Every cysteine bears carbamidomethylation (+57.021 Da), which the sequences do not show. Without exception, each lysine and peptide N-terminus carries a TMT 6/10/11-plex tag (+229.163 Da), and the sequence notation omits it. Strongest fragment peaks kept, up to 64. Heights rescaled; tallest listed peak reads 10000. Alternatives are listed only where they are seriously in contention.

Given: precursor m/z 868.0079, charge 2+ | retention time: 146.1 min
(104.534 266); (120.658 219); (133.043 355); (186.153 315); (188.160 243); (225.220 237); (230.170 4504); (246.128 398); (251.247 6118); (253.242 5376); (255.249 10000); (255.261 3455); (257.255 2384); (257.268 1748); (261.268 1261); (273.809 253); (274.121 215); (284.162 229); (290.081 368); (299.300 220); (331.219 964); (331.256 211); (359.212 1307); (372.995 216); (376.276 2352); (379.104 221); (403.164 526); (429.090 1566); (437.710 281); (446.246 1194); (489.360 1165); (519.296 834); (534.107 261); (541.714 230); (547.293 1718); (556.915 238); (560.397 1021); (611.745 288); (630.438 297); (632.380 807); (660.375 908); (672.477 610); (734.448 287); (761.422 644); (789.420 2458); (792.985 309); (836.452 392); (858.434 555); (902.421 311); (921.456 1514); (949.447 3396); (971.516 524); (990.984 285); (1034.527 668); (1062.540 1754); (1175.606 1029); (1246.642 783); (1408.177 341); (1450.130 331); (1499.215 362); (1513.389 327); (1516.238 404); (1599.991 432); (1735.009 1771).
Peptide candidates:
#1 ESTLECIIAIK - 99%
Molecular formula: C71[13C]8H137N15[15N]2O23S
Monoisotopic mass: 1734.0003 Da
Precursor mass error: +0.5 ppm
Intensity explained: 42%
Cleavages seen: 10 of 10
Organism: Cyprinodon variegatus
Ion assignments:
133.043	imm. C(cam)
230.170	tag ion
331.219	a1
359.212	b1
376.276	y1
403.164	int LEC
446.246	b2
489.360	y2
519.296	a3
547.293	b3
560.397	y3
632.380	a4
660.375	b4
761.422	a5
789.420	b5
921.456	a6
949.447	b6
1062.540	b7
1175.606	b8
1246.642	b9
1735.009	parent

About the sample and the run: Sample source (organism): Cyprinodon variegatus. Sample details: run type: fraction series; material: liver; sex: male; TMT mix: 5 ethinyl estradiol 100 ng/L pools and 5 solvent control (DMSO) pools; time: 7 days exposure. The digest was prepared with trypsin. Data were collected on LTQ Orbitrap Elite.